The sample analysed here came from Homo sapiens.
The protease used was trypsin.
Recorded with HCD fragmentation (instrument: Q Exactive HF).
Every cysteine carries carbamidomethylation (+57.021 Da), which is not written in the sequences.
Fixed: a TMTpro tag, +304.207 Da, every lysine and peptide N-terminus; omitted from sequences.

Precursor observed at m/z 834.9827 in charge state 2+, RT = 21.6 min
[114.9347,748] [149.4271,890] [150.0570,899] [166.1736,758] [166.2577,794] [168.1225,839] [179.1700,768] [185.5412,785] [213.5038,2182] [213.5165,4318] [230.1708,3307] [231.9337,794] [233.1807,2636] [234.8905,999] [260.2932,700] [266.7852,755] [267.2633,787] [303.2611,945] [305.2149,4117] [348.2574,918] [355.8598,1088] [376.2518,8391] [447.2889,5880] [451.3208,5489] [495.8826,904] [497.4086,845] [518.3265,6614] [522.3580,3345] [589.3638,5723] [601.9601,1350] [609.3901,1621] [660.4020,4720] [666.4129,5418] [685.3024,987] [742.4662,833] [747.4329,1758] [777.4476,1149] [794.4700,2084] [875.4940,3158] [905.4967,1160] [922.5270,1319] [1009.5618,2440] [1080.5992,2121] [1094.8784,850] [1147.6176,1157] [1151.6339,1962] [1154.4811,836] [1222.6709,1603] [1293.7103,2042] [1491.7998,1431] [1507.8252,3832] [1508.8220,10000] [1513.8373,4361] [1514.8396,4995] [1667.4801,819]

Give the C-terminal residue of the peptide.
Lysine (K).

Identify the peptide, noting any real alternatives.
AAAAASQQGSAK (99%)

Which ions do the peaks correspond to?
305.2149: whole tag, 348.2574: a1, 376.2518: b1, 447.2889: b2, 451.3208: y1, 518.3265: b3, 522.3580: y2, 589.3638: b4, 609.3901: y3, 660.4020: b5, 666.4129: y4, 747.4329: b6, 777.4476: y5-NH3, 794.4700: y5, 875.4940: b7, 905.4967: y6-NH3, 922.5270: y6, 1009.5618: y7, 1080.5992: y8, 1151.6339: y9, 1222.6709: y10, 1293.7103: y11

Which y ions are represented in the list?
y1, y2, y3, y4, y5, y6, y7, y8, y9, y10 and y11.

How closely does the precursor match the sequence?
Calculation gives m/z 834.9799, hence an error of +3.4 ppm.

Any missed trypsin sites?
Count: 0.